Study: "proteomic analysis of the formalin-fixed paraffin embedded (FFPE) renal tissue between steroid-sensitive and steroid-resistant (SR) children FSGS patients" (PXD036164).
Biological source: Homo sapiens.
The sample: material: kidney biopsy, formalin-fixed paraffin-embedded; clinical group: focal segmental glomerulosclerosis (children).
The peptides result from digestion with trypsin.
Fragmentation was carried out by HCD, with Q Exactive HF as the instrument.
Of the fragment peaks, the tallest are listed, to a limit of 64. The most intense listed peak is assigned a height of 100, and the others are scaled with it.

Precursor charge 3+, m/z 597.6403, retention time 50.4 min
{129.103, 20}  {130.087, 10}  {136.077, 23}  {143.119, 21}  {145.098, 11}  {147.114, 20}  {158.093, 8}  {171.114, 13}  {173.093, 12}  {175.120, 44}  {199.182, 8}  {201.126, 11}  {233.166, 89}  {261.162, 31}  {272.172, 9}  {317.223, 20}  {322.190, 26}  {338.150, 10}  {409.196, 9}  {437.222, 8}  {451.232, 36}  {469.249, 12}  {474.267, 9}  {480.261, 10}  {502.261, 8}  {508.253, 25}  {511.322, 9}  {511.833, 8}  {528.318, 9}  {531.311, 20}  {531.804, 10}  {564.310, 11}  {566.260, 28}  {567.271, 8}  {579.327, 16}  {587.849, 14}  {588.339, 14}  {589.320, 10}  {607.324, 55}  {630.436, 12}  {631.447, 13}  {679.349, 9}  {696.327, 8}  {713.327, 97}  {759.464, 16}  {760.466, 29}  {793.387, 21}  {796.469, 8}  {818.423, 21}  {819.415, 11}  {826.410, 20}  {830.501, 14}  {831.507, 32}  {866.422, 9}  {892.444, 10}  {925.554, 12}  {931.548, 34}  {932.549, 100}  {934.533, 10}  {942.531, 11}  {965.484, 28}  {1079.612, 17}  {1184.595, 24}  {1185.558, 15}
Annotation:
y1 +R	175.12
y2 +F	322.19
y3 +E	451.23
y4 +D	566.26
y5 +F	713.33
y6 +I	826.41
y9 +PNF	1184.60
b2 +VA	171.11
b5 +EAH	508.25
b6 +V	607.32
b8 +PN	818.42
b9 +F	965.48
y1-NH3	158.09
b6-H2O	589.32
a2	143.12
a5	480.26
a6	579.33
internal EAH	338.15
Likeliest peptide: VAEAHVPNFIFDEFR
Confidence: very high
Modifications: none
Calculated monoisotopic mass: 1789.8788 Da
Error: +11.3 ppm
Matched intensity: 38%
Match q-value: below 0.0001
Observed mass: 1789.899 Da
Likely also present: LFTAESLIGLK (2+, m/z 596.36): y1 147.11, b2 261.16, y3 317.22, y7 759.46, y8 830.50, y9 931.55